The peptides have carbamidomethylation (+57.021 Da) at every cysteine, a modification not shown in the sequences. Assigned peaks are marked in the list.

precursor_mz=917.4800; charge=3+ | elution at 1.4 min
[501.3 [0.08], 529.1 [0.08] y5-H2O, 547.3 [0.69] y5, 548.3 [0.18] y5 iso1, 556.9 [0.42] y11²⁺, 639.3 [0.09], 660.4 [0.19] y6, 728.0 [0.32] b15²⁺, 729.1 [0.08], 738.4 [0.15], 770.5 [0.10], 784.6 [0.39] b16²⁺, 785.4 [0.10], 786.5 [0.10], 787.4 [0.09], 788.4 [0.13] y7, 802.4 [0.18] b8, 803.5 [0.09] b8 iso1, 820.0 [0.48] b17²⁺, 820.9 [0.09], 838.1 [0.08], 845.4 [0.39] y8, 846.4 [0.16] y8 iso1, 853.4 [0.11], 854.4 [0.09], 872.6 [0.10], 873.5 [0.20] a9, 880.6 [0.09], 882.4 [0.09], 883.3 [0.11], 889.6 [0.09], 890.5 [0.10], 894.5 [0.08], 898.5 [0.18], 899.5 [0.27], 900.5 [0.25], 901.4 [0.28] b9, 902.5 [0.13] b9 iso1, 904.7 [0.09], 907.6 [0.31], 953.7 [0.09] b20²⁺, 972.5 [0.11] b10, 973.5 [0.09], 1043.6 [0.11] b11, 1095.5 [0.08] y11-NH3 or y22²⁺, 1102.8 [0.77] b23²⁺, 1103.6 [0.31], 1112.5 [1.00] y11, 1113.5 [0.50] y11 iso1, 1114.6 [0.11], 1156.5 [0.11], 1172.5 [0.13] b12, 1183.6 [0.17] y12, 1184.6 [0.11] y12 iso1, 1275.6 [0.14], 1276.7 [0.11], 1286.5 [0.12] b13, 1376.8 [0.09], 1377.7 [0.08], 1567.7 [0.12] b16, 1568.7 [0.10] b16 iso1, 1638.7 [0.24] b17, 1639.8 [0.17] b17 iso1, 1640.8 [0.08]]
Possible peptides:
- FAGDLGQLVAAQ(+0.98)NPALAPVAGQIPSDTK [75%]
- FAGDLGQLVAAQN(+0.98)PALAPVAGQIPSDTK [10%]
- FAGDLGQ(+0.98)LVAAQNPALAPVAGQIPSDTK [5%]
Neutral mass: 2749.418 Da

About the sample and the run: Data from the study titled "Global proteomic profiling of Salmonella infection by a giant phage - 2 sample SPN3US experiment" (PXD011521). Digested with trypsin. Instrument for these spectra: LTQ Orbitrap Velos. Fragments were measured at unit resolution, so match them within 0.5 m/z.